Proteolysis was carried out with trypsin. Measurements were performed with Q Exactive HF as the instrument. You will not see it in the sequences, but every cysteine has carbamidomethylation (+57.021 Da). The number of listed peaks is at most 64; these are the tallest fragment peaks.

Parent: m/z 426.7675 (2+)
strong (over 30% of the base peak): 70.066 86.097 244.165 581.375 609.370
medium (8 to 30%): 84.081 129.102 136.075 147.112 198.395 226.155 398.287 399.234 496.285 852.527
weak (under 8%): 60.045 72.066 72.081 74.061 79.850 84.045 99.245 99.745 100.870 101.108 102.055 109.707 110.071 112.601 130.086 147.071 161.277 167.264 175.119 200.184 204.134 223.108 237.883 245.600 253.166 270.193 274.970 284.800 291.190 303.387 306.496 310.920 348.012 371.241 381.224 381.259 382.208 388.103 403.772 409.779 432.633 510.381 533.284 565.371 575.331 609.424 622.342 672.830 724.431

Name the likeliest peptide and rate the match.
  LREPLPK - 98%

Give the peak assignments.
{"70.066": "Imm-P", "84.045": "Imm-E-H2O", "84.081": "Imm-K-NH3", "86.097": "Imm-L/I", "101.108": "Imm-K", "102.055": "Imm-E", "129.102": "y1-H2O+", "130.086": "y1-NH3+", "147.112": "y1+", "226.155": "y2-H2O+", "244.165": "y2+", "253.166": "b2-NH3+", "270.193": "b2+", "371.241": "a3+", "381.224": "b3-H2O+", "382.208": "b3-NH3+", "399.234": "b3+", "496.285": "b4+", "581.375": "a5+", "609.370": "b5+", "852.527": "precursor+"}

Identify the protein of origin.
HATPase_c domain-containing protein (A0A5K4FAB9), residues 1945 to 1951; it is shared, with other genes numbering 1.

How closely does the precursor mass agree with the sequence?
Calculated m/z 426.7687 implies an error of -2.9 ppm.